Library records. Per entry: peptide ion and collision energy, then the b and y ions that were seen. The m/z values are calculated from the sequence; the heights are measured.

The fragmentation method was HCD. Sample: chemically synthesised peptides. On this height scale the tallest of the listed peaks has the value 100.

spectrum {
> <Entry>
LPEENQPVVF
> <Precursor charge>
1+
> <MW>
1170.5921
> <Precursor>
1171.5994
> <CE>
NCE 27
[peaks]
> 711.331 : 100 <b6>
> 1006.520 : 38 <b9>
> 907.452 : 31 <b8>
> 461.276 : 23 <y4>
> 583.272 : 20 <b5>
> 469.229 : 6 <b4>
> 589.334 : 6 <y5>
> 808.384 : 5 <b7>
> 1058.515 : 5 <y9>
> 265.155 : 4 <y2>
> 340.187 : 4 <b3>
> 211.144 : 3 <b2>
> 703.377 : 2 <y6>
> 832.420 : 1 <y7>
}

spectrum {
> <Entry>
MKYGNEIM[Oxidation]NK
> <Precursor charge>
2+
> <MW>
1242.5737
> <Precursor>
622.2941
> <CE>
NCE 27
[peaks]
> 984.445 : 100 <y8>
> 260.143 : 40 <b2>
> 556.774 : 33 <y9 2+>
> 821.382 : 33 <y7>
> 423.206 : 19 <b3>
> 408.191 : 10 <y3>
> 521.275 : 8 <y4>
> 261.156 : 8 <y2>
> 764.361 : 6 <y6>
> 1112.541 : 5 <y9>
> 650.318 : 4 <y5>
> 836.397 : 4 <b7>
> 147.113 : 4 <y1>
> 983.432 : 3 <b8>
> 1097.475 : 3 <b9>
> 723.313 : 3 <b6>
> 492.726 : 3 <y8 2+>
> 594.270 : 2 <b5>
> 480.228 : 2 <b4>
> 492.220 : 1 <b8 2+>
}

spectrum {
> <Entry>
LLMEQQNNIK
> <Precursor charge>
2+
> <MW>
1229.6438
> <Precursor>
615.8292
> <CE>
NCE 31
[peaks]
> 1004.483 : 100 <y8>
> 227.175 : 62 <b2>
> 873.442 : 56 <y7>
> 744.400 : 34 <y6>
> 616.341 : 22 <y5>
> 488.283 : 17 <y4>
> 502.745 : 14 <y8 2+>
> 1117.567 : 11 <y9>
> 147.113 : 10 <y1>
> 374.240 : 7 <y3>
> 559.287 : 6 <y9 2+>
> 260.197 : 6 <y2>
> 358.216 : 5 <b3>
> 615.317 : 4 <b5>
> 372.704 : 3 <y6 2+>
> 487.258 : 3 <b4>
> 437.225 : 2 <y7 2+>
> 971.461 : 2 <b8>
> 857.419 : 1 <b7>
> 743.376 : 1 <b6>
}

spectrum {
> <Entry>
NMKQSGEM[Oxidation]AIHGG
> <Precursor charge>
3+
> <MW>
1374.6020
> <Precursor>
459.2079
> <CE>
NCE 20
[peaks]
> 565.767 : 100 <y11 2+>
> 601.276 : 36 <y6>
> 454.241 : 34 <y5>
> 631.287 : 30 <y12 2+>
> 301.142 : 24 <y6 2+>
> 270.120 : 14 <y3>
> 383.204 : 14 <y4>
> 388.174 : 13 <b7 2+>
> 461.691 : 12 <b8 2+>
> 246.091 : 11 <b2>
> 622.282 : 10 <b11 2+>
> 775.340 : 9 <b7>
> 501.719 : 7 <y10 2+>
> 437.690 : 7 <y9 2+>
> 365.663 : 6 <y7 2+>
> 374.186 : 6 <b3>
> 394.174 : 6 <y8 2+>
> 502.244 : 6 <b4>
> 730.319 : 5 <y7>
> 646.298 : 5 <b6>
> 589.276 : 4 <b5>
> 787.340 : 4 <y8>
> 133.061 : 3 <y2>
> 874.372 : 3 <y9>
> 323.652 : 3 <b6 2+>
> 1002.431 : 2 <y10>
> 295.142 : 2 <b5 2+>
> 650.792 : 2 <b12 2+>
> 497.210 : 2 <b9 2+>
}

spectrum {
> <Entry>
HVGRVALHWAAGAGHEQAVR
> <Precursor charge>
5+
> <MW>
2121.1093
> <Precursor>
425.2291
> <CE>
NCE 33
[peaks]
> 435.756 : 100 <b8 2+>
> 733.447 : 90 <b7>
> 498.254 : 84 <y10 2+>
> 602.326 : 82 <y5>
> 175.119 : 78 <y1>
> 473.283 : 62 <y4>
> 370.196 : 55 <y6 2+>
> 462.736 : 54 <y9 2+>
> 533.773 : 43 <y11 2+>
> 367.227 : 41 <b7 2+>
> 398.707 : 36 <y7 2+>
> 796.406 : 31 <y7>
> 345.224 : 29 <y3>
> 352.867 : 26 <b9 3+>
> 434.225 : 23 <y8 2+>
> 376.546 : 22 <b10 3+>
> 310.685 : 20 <b6 2+>
> 739.385 : 19 <y6>
> 237.135 : 18 <b2>
> 274.187 : 16 <y2>
> 564.315 : 16 <b10 2+>
> 528.796 : 15 <b9 2+>
> 400.225 : 14 <b11 3+>
> 620.363 : 14 <b6>
> 867.443 : 12 <y8>
> 628.344 : 11 <b12 2+>
> 924.465 : 11 <y9>
> 870.506 : 10 <b8>
> 290.840 : 9 <b8 3+>
}

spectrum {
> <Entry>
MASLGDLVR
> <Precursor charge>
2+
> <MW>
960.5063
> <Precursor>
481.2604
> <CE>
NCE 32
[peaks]
> 759.436 : 100 <y7>
> 559.320 : 78 <y5>
> 830.473 : 44 <y8>
> 203.085 : 35 <b2>
> 672.404 : 26 <y6>
> 387.271 : 24 <y3>
> 290.117 : 17 <b3>
> 175.119 : 13 <y1>
> 502.298 : 8 <y4>
> 274.187 : 3 <y2>
> 336.706 : 2 <y6 2+>
> 380.222 : 1 <y7 2+>
> 403.201 : 1 <b4>
> 575.249 : 1 <b6>
> 460.222 : 1 <b5>
}

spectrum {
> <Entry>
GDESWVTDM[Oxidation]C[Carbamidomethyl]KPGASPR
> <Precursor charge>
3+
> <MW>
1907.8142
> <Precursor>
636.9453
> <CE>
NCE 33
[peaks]
> 584.315 : 100 <y6>
> 618.279 : 60 <y11 2+>
> 667.813 : 55 <y12 2+>
> 173.056 : 24 <b2>
> 760.853 : 19 <y13 2+>
> 510.242 : 16 <y9 2+>
> 567.755 : 15 <y10 2+>
> 804.369 : 15 <y14 2+>
> 872.441 : 12 <y8>
> 712.410 : 10 <y7>
> 302.098 : 9 <b3>
> 389.130 : 8 <b4>
> 272.172 : 7 <y2>
> 359.204 : 6 <y3>
> 1235.551 : 5 <y11>
> 487.262 : 5 <y5>
> 1019.476 : 3 <y9>
> 175.119 : 3 <y1>
> 292.661 : 3 <y6 2+>
> 1134.503 : 3 <y10>
> 575.210 : 2 <b5>
> 430.241 : 2 <y4>
> 868.890 : 2 <y15 2+>
> 436.724 : 2 <y8 2+>
> 356.709 : 1 <y7 2+>
> 1334.619 : 1 <y12>
}

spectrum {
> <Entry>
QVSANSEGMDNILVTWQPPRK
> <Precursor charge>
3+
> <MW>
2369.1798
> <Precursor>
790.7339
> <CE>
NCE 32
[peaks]
> 497.319 : 100 <y4>
> 912.505 : 69 <y7>
> 1011.573 : 58 <y8>
> 1124.657 : 40 <y9>
> 811.457 : 30 <y6>
> 228.134 : 28 <b2>
> 625.378 : 26 <y5>
> 147.113 : 19 <y1>
> 1072.034 : 10 <y19 2+>
> 827.940 : 9 <y14 2+>
> 676.396 : 8 <y11 2+>
> 1133.453 : 7 <b11>
> 249.163 : 6 <y4 2+>
}

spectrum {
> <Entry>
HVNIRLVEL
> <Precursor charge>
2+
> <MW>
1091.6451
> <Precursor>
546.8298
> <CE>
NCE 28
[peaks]
> 856.525 : 100 <y7>
> 237.135 : 64 <b2>
> 955.594 : 45 <y8>
> 481.283 : 43 <b8 2+>
> 416.761 : 26 <b7 2+>
> 742.482 : 7 <y6>
> 832.515 : 7 <b7>
> 367.227 : 6 <b6 2+>
> 629.398 : 5 <y5>
> 961.558 : 4 <b8>
> 132.102 : 4 <y1>
> 310.685 : 3 <b5 2+>
> 351.178 : 3 <b3>
> 261.145 : 3 <y2>
> 464.262 : 2 <b4>
> 733.447 : 2 <b6>
> 620.363 : 2 <b5>
> 360.213 : 1 <y3>
> 473.297 : 1 <y4>
}

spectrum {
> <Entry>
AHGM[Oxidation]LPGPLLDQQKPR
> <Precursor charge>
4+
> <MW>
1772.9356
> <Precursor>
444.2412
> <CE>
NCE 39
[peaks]
> 413.160 : 100 <b4>
> 266.125 : 91 <b3>
> 771.411 : 87 <y6>
> 272.172 : 76 <y2>
> 884.495 : 71 <y7>
> 656.384 : 69 <y5>
> 209.103 : 65 <b2>
> 526.244 : 65 <b5>
> 175.119 : 52 <y1>
> 528.325 : 28 <y4>
> 997.579 : 23 <y8>
> 400.267 : 22 <y3>
> 442.751 : 22 <y7 2+>
> 386.209 : 15 <y6 2+>
> 547.819 : 13 <y9 2+>
> 576.330 : 12 <y10 2+>
> 499.293 : 12 <y8 2+>
> 680.318 : 9 <b7>
> 1151.653 : 8 <y10>
> 207.084 : 5 <b4 2+>
> 328.696 : 4 <y5 2+>
> 1094.632 : 3 <y9>
> 312.152 : 2 <b6 2+>
}

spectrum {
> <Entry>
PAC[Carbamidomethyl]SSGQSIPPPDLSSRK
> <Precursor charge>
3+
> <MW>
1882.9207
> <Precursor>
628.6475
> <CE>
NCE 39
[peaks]
> 450.251 : 100 <y8 2+>
> 996.547 : 70 <y9>
> 802.442 : 65 <y7>
> 899.495 : 47 <y8>
> 590.362 : 38 <y5>
> 401.725 : 33 <y7 2+>
> 498.777 : 33 <y9 2+>
> 329.128 : 25 <b3>
> 169.097 : 20 <b2>
> 775.304 : 18 <b8>
> 688.272 : 15 <b7>
> 147.113 : 14 <y1>
> 705.389 : 13 <y6>
> 503.192 : 11 <b5>
> 416.160 : 10 <b4>
> 477.278 : 6 <y4>
> 560.213 : 6 <b6>
> 778.407 : 5 <y15 2+>
> 303.214 : 4 <y2>
}

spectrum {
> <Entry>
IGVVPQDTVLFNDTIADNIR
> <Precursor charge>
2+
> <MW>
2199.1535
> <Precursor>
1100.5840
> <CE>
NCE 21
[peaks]
> 916.463 : 100 <y16 2+>
> 369.250 : 12 <b4>
> 965.997 : 11 <y17 2+>
> 1831.918 : 11 <y16>
> 270.181 : 9 <b3>
> 1291.664 : 8 <y11>
> 1178.580 : 8 <y10>
> 1031.512 : 6 <y9>
> 909.504 : 6 <b9>
> 588.310 : 5 <y5>
> 1022.588 : 5 <b10>
> 1169.656 : 3 <b11>
> 709.388 : 3 <b7>
> 810.436 : 2 <b8>
> 517.273 : 2 <y4>
> 1390.733 : 2 <y12>
> 1491.780 : 2 <y13>
> 802.442 : 2 <y7>
> 402.246 : 2 <y3>
> 175.119 : 2 <y1>
> 1606.807 : 2 <y14>
> 1612.858 : 1 <b15>
> 1398.726 : 1 <b13>
> 594.361 : 1 <b6>
> 1015.531 : 1 <y18 2+>
> 701.394 : 1 <y6>
> 1283.699 : 1 <b12>
> 1044.042 : 1 <y19 2+>
> 1683.895 : 1 <b16>
> 1734.866 : 1 <y15>
> 466.302 : 1 <b5>
> 288.203 : 1 <y2>
> 1798.922 : 1 <b17>
}

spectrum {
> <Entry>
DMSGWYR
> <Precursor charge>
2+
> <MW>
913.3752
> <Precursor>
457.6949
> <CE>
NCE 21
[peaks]
> 668.315 : 100 <y5>
> 581.283 : 22 <y4>
> 247.075 : 22 <b2>
> 524.262 : 7 <y3>
> 175.119 : 6 <y1>
> 338.182 : 4 <y2>
}